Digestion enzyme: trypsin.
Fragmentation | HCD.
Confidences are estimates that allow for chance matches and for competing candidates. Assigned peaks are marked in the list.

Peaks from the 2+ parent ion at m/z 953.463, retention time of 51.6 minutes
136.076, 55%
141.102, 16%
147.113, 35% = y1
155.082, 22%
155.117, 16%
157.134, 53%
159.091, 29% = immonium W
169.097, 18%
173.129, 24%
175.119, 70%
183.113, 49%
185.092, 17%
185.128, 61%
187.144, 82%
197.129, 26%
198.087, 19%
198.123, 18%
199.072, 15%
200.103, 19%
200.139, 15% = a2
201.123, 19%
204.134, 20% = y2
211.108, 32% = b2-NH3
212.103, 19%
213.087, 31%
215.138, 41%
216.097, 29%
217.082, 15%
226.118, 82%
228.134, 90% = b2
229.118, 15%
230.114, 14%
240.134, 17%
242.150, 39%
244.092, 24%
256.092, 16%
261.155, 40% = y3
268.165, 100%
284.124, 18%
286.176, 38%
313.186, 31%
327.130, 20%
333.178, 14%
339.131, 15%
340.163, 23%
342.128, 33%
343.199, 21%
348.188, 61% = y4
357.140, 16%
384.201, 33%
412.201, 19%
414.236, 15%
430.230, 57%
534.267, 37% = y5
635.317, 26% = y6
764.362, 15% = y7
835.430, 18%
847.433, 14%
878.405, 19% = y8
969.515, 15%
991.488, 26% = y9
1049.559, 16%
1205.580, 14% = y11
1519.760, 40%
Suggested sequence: LNTDGTVDVLNETWSGGK
Conf.: secure, 99%
PTMs: none
Molecular formula: C81H128N22O31
Explained intensity: 23%
Backbone bonds with an ion: 11 of 17
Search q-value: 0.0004
Measured neutral mass: 1904.911 Da